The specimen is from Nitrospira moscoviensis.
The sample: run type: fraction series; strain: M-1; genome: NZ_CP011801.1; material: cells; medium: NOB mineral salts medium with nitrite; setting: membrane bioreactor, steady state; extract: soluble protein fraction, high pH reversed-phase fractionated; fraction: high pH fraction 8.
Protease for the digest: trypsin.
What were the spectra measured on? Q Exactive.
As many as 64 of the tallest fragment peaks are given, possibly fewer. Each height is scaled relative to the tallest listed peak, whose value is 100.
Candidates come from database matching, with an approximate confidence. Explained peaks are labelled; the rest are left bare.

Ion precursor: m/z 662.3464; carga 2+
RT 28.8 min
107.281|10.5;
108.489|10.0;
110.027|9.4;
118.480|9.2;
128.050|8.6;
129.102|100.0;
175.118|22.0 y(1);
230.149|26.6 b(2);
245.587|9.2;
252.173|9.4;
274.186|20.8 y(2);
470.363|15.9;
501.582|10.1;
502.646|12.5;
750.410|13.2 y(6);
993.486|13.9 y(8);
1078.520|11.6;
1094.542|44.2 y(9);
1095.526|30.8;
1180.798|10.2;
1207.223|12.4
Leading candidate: TKTNEFTVEVR (very strong, 99%)
PTMs: none; Chemical formula: C57H94N16O20; Mass error: -3.6 ppm; Intensity explained: 34%; Cleavages seen: 5 of 10; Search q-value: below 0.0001; From protein: Lysine--tRNA ligase (lysU, A0A0K2GCL3); Species: Nitrospira moscoviensis